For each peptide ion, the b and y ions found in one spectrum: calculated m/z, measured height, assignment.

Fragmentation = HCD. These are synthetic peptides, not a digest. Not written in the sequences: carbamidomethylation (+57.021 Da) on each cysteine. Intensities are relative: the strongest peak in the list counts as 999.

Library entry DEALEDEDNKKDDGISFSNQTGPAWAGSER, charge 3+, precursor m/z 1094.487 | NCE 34
• 245.077 → 999 b2
• 316.114 → 787 b3
• 930.443 → 625 y9
• 1031.490 → 568 y10
• 519.252 → 284 y5
• 873.421 → 271 y8
• 705.331 → 243 y6
• 175.119 → 231 y1
• 448.215 → 174 y4
• 1594.724 → 154 y15
• 429.198 → 145 b4
• 1159.549 → 142 y11
• 1360.624 → 121 y13

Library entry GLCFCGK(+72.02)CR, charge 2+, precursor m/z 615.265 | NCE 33
• 175.119 → 999 y1
• 171.113 → 649 b2
• 592.287 → 475 y4
• 331.143 → 114 b3

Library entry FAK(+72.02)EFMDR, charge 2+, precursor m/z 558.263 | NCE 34
• 697.297 → 999 y5
• 897.413 → 966 y6
• 568.255 → 705 y4
• 175.119 → 655 y1
• 968.451 → 532 y7
• 419.229 → 220 b3
• 219.113 → 176 b2
• 449.210 → 159 y6^2+
• 421.186 → 145 y3
• 290.146 → 86 y2

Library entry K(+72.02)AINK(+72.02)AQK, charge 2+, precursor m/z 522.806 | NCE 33
• 773.452 → 999 y6
• 844.489 → 654 y7
• 660.367 → 586 y5
• 272.160 → 472 b2
• 385.245 → 226 b3
• 346.208 → 224 y3
• 546.325 → 184 y4
• 147.113 → 171 y1
• 499.287 → 156 b4
• 275.171 → 134 y2
• 699.404 → 82 b5
• 350.205 → 46 b5^2+
• 770.441 → 35 b6
• 387.229 → 21 y6^2+
• 898.499 → 13 b7
• 385.724 → 6 b6^2+

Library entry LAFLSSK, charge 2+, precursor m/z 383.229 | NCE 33
• 321.177 → 999 y3
• 147.113 → 550 y1
• 234.145 → 465 y2
• 581.329 → 435 y5
• 652.366 → 391 y6
• 434.261 → 342 y4
• 185.128 → 244 b2
• 332.197 → 126 b3

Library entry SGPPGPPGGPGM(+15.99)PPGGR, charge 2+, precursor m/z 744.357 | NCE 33
• 672.330 → 999 y15^2+
• 546.766 → 373 y12^2+
• 483.267 → 311 y5
• 1246.600 → 293 y14
• 1092.526 → 197 y12
• 995.473 → 172 y11
• 1149.547 → 132 y13
• 242.114 → 99 b3
• 396.188 → 99 b5
• 175.119 → 89 y1
• 623.803 → 83 y14^2+
• 784.377 → 60 y8
• 498.240 → 52 y11^2+
• 898.420 → 50 y10
• 1005.446 → 42 b12
• 700.841 → 41 y16^2+
• 339.166 → 39 b4
• 493.241 → 39 b6
• 232.140 → 37 y2
• 841.398 → 37 y9
• 575.277 → 36 y13^2+
• 704.336 → 28 b9
• 386.215 → 27 y4
• 289.162 → 15 y3
• 145.061 → 15 b2
• 647.315 → 13 b8
• 630.303 → 13 y6
• 687.324 → 11 y7
• 421.203 → 9 y9^2+

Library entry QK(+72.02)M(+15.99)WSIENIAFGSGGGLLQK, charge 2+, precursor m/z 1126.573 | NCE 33
• 329.182 → 999 b2
• 1034.563 → 940 y11
• 816.457 → 819 y9
• 963.526 → 604 y10
• 388.255 → 494 y3
• 672.404 → 433 y7
• 476.217 → 421 b3
• 275.171 → 346 y2
• 1390.733 → 330 y14
• 1261.690 → 289 y13
• 759.436 → 272 y8
• 147.113 → 212 y1
• 558.361 → 199 y5
• 1590.849 → 189 y16
• 1147.647 → 180 y12
• 615.382 → 180 y6
• 1503.817 → 143 y15
• 501.340 → 109 y4

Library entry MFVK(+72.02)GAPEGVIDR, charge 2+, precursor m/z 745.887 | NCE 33
• 913.474 → 999 y9
• 785.415 → 700 y7
• 1113.590 → 512 y10
• 279.116 → 390 b2
• 1212.658 → 195 y11
• 175.119 → 164 y1
• 856.452 → 151 y8
• 559.320 → 127 y5
• 378.185 → 86 b3
• 403.230 → 44 y3
• 557.299 → 36 y10^2+
• 393.211 → 24 y7^2+
• 290.146 → 24 y2
• 688.362 → 22 y6
• 1359.727 → 20 y12
• 402.210 → 19 b7^2+
• 803.412 → 18 b7
• 578.301 → 17 b4
• 606.833 → 13 y11^2+
• 502.298 → 12 y4
• 635.322 → 11 b5
• 706.359 → 11 b6
• 428.730 → 9 y8^2+
• 457.241 → 4 y9^2+

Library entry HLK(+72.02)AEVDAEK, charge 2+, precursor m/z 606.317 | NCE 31
• 147.113 → 999 y1
• 251.150 → 890 b2
• 961.484 → 611 y8
• 347.193 → 456 y3
• 865.441 → 446 b7
• 761.368 → 344 y7
• 1074.568 → 322 y9
• 1065.521 → 242 b9
• 276.155 → 226 y2
• 651.346 → 220 b5
• 936.479 → 187 b8
• 462.219 → 154 y4
• 750.414 → 146 b6
• 561.288 → 142 y5
• 451.266 → 128 b3
• 690.330 → 104 y6
• 522.303 → 95 b4
• 537.787 → 84 y9^2+
• 481.245 → 31 y8^2+
• 468.743 → 20 b8^2+
• 375.711 → 18 b6^2+
• 326.177 → 17 b5^2+
• 381.187 → 3 y7^2+